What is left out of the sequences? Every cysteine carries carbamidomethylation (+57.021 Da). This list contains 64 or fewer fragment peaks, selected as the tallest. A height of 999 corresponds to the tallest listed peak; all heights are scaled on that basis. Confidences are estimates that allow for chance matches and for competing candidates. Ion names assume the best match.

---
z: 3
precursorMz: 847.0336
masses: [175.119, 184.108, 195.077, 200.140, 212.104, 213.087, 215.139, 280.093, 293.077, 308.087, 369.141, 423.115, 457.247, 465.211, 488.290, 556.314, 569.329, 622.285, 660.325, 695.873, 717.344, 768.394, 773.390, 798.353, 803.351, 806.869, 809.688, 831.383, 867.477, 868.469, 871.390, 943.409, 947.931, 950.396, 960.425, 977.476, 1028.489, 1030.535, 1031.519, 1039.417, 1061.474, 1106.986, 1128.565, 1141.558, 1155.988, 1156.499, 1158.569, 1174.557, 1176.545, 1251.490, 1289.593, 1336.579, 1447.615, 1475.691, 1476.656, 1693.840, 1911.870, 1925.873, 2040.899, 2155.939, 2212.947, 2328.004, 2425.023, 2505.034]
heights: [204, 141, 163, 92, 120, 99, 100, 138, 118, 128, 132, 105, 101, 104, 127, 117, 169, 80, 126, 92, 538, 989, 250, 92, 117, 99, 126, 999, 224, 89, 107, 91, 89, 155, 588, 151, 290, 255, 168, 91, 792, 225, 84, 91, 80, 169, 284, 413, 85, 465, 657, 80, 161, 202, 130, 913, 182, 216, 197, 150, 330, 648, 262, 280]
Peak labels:
y7: 831.383
y9: 1061.474
y11: 1289.593
y20: 2328.004
y8: 960.425
y6: 717.344
y10: 1174.557
y19: 2212.947
y21: 2425.023
y19^2: 1106.986
y1: 175.119
y12: 1475.691
y17: 2040.899
y16: 1911.870
y20-NH3^2 13C: 1156.499
b2-NH3: 195.077
y18: 2155.939
a2: 184.108
y5: 660.325
b2: 212.104
y14^2: 871.390
internal LT: 215.139
y13^2: 806.869
internal PN(deam): 213.087
y13-NH3^2: 798.353
y8-NH3: 943.409
y16-NH3^2: 947.931
y20-NH3^2: 1155.988
Proposed sequence: NPN(deam)GDEGLEHWDLTENGGNQWR (prob. 0.95)
PTMs: deamidation on N3
Formula: C107H151N33O40
Precursor error: -0.3 ppm
Intensity explained: 52%
Protein's organism: Danio rerio
Observed mass: 2538.079 Da

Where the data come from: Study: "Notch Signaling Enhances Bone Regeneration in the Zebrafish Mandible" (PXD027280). Sample species: Danio rerio. Enzyme: trypsin. Run on Q Exactive HF. Multiply charged fragments may be listed at their singly charged m/z, since the data were charge-deconvoluted.